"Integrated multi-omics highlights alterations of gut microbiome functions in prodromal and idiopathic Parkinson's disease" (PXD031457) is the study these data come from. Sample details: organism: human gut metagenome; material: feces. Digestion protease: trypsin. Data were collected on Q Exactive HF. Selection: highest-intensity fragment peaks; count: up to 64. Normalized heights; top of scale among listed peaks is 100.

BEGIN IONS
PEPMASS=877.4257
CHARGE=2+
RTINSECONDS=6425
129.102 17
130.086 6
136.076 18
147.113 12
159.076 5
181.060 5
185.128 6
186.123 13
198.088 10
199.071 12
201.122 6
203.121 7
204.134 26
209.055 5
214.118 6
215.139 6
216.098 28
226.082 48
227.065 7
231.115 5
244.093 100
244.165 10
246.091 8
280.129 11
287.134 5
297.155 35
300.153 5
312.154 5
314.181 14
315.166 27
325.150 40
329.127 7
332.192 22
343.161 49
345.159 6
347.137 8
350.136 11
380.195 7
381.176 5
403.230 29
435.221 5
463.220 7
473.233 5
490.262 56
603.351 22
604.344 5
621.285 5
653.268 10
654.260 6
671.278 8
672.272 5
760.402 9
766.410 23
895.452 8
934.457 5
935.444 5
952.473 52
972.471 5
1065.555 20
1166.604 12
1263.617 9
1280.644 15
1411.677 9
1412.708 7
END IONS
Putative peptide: ENVMNTLGEYLSAQGK (99%)
Calculated monoisotopic mass: 1752.8352 Da | Explained intensity: 84% | Cleavages seen: 14 of 15
Assignments: y1 = 147.113, y2 = 204.134, y3 = 332.192, y4 = 403.230, y5 = 490.262, y6 = 603.351, y7 = 766.410, y8 = 895.452, y9 = 952.473, y10 = 1065.555, y11 = 1166.604, y12 = 1280.644, y13 = 1411.677, b2 = 244.093, b3 = 343.161, y1-H2O = 129.102, y1-NH3 = 130.086, y2-H2O = 186.123, y3-H2O = 314.181, y5-NH3 = 473.233, y9-H2O = 934.457, y9-NH3 = 935.444, y12-NH3 = 1263.617, b2-H2O = 226.082, b2-NH3 = 227.065, b3-H2O = 325.150, b6-H2O = 671.278, b6-NH3 = 672.272, a2 = 216.098, a3 = 315.166, int(SA) = 159.076, int(LS) = 201.122, int(VM-CO) = 203.121, int(NV) = 214.118, int(TL) = 215.139, int(VM) = 231.115, int(MN) = 246.091, int(SAQ) = 287.134, int(LGE) = 300.153, int(MNT-H2O) = 329.127, int(NVM) = 345.159, int(MNT) = 347.137, int(GEY) = 350.136, int(YLSA) = 435.221, int(LGEY) = 463.220, immonium Y = 136.076